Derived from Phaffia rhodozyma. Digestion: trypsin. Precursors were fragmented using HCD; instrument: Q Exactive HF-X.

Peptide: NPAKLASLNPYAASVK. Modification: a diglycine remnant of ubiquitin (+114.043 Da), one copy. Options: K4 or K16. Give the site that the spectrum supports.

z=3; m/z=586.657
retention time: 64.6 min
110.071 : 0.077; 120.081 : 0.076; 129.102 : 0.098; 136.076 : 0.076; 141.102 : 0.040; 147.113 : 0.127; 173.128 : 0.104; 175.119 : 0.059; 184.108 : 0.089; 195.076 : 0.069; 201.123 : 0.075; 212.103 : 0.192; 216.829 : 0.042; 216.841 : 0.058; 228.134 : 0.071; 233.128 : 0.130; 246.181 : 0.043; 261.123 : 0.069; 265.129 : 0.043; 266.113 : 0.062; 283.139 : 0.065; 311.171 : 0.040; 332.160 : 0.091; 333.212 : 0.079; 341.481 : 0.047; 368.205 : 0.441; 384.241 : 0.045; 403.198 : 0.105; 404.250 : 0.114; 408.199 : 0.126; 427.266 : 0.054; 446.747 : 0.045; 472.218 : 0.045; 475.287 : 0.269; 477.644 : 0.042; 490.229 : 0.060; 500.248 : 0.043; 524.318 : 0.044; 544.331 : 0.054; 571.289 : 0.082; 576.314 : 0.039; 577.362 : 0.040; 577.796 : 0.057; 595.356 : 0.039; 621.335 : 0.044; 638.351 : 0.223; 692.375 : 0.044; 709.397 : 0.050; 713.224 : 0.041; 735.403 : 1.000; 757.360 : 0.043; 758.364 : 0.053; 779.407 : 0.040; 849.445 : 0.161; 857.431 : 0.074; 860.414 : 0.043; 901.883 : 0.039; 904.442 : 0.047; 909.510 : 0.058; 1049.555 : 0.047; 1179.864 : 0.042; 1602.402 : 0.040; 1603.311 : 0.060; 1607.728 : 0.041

The modified site is K4, giving NPAK[GG]LASLNPYAASVK. Judged by y7++ at 368.205, y5 at 475.287 and y7 at 735.403, the fit is to K4 and not to K16.

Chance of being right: 99%
Peak annotations:
mz,ion
129.102,y1-H2O
136.076,imm(Y)
147.113,y1
173.128,int SL-CO
184.108,a2
195.076,b2-NH3
201.123,int SL
212.103,b2
228.134,int LN
233.128,int PY-CO
246.181,y2
261.123,int PY
265.129,b3-H2O
266.113,b3-NH3
283.139,b3
311.171,b5-NH3++
332.160,int PYA
333.212,y3
368.205,y7++
403.198,int PYAA
404.250,y4
427.266,int AK[GG]L
446.747,b8-NH3++
475.287,y5
490.229,int PYAAS
524.318,int PAK[GG]L
595.356,int PAK[GG]LA
621.335,b5-NH3
692.375,b6-NH3
709.397,b6
735.403,y7
779.407,b7-NH3
849.445,y8
909.510,b8
1049.555,y10